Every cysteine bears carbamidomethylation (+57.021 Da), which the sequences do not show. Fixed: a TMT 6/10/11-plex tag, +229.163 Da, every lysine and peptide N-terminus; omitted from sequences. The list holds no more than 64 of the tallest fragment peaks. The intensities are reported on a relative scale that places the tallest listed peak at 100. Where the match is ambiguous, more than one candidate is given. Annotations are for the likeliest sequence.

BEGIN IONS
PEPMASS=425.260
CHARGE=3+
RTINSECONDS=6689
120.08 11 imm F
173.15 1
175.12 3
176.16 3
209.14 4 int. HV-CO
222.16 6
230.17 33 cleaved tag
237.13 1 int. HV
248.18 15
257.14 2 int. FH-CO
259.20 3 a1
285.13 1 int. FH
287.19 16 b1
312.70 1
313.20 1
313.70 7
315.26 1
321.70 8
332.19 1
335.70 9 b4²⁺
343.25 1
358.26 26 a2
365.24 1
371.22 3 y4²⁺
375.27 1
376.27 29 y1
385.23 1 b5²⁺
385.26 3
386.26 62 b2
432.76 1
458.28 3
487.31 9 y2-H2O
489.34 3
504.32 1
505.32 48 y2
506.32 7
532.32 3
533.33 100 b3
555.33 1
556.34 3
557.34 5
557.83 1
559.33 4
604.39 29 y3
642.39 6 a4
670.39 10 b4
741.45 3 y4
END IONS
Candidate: GVFHVEK - 99%
PTMs: only the fixed ones
Calculated monoisotopic mass: 1272.7596 Da
Bond coverage: 6 of 6
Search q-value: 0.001
Protein match: CD44 antigen (CD44, P16070)
Termini: one end was not made by the enzyme

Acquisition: Species: Homo sapiens. Recorded for this sample: material: lung tissue; clinical group: never-smoker lung adenocarcinoma without EGFR or ALK alteration; extract: tryptic peptides, high-pH reversed-phase fraction, global proteome; fraction: 13. Enzymatic digestion was performed using trypsin. Spectra were recorded on Q Exactive using HCD fragmentation.